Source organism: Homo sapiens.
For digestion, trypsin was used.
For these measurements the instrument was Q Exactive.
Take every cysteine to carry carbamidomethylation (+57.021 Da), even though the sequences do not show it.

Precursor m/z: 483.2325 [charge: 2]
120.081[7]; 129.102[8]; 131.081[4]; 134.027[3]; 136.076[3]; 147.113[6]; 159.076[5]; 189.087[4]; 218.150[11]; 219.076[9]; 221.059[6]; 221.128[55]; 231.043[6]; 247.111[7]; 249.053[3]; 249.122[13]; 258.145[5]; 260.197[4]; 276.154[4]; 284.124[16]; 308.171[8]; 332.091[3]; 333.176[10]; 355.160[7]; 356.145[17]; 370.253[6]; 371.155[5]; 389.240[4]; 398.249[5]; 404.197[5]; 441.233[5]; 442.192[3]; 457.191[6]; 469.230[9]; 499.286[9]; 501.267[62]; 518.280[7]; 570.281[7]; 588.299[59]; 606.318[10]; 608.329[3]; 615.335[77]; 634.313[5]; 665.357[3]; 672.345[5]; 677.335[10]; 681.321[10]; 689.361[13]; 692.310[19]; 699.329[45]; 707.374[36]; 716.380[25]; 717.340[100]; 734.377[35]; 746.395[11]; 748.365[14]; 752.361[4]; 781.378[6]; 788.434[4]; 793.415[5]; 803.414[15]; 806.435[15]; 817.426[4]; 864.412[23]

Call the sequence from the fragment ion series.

The precursor m/z of 483.2325 at charge 2+ translates to a neutral mass of 964.450 Da.

y-ion ladder, read starting at the C-terminus, from H2O plus a proton (19.018):
y1 147.113: +128.095 = K
y2 218.150: +71.037 = A
y3 333.176: +115.026 = D
y5 501.267: +168.091 = a gap that fits A + P (order open)
y6 588.299: +87.032 = S
y7 717.340: +129.041 = E
y8 864.412: +147.072 = F
How far from the last y ion to MH+? 101.05 = T

These singly charged ions give only part of the sequence: TFES<gap 168.091>DAK.

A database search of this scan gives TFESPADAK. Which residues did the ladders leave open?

168.091 = PA (calculated 168.090)
Peptide mass: 964.450 Da (calculated).

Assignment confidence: 99%
Labelled peaks: immonium F at 120.081 | y1-H2O+ at 129.102 | y1+ at 147.113 | y2+ at 218.150 | a2+ at 221.128 | b2+ at 249.122 | PAD internal at 284.124 | y3+ at 333.176 | PADA internal at 355.160 | SPAD internal at 371.155 | y5+ at 501.267 | y6+ at 588.299 | y7-H2O+ at 699.329 | y7+ at 717.340 | y8+ at 864.412